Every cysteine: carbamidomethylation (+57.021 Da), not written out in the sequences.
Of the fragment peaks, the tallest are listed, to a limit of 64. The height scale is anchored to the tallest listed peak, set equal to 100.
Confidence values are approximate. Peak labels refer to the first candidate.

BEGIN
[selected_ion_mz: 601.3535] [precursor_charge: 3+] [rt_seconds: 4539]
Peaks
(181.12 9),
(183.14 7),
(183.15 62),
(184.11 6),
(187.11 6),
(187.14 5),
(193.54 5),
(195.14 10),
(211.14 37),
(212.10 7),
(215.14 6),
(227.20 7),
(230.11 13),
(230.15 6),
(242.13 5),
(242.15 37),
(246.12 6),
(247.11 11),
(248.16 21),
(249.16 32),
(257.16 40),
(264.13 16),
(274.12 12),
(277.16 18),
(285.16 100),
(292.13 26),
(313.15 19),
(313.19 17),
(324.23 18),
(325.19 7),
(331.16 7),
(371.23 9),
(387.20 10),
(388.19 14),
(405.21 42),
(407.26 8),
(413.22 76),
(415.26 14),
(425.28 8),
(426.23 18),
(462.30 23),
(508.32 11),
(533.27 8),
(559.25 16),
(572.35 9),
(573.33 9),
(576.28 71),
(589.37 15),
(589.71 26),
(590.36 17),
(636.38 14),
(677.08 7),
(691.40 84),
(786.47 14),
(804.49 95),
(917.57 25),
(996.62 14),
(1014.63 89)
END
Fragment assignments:
248.16 y2
462.30 y4
590.36 y5
691.40 y6
804.49 y7
917.57 y8
1014.63 y9
285.16 b3
413.22 b4
576.28 b5
230.15 y2-H2O
572.35 y5-H2O
573.33 y5-NH3
786.47 y7-H2O
996.62 y9-H2O
559.25 b5-NH3
257.16 a3
183.15 int PI-CO
187.14 int LT-CO
211.14 int PI
212.10 int TQ-H2O
215.14 int LT
230.11 int TQ
242.15 int LQ
249.16 int YL-CO
264.13 int QY-CO
277.16 int YL
292.13 int QY
313.15 int TQT-H2O
313.19 int ALQ
324.23 int PIL
331.16 int TQT
405.21 int LQY
425.28 int PILT
Ranked matches:
1) (carb)-GALQYLVPILTQTLTK (strong)
Calculated monoisotopic mass: 1801.0349 Da | Matched intensity: 82% | From protein: Importin subunit beta-1 (KPNB1, Q14974) | Protein positions: 317-332 | Measured neutral mass: 1801.039 Da

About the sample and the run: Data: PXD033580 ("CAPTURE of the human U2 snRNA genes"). Origin (species): Homo sapiens. Sample details: strain: HEK293 stably expressing dCas9BAP and BirA; material: crosslinked chromatin; treatment: no guide (dCas9 alone); extract: streptavidin pull-down of biotinylated dCas9 (CAPTURE). Protease used: trypsin. Fragmentation: HCD; instrument: Q Exactive.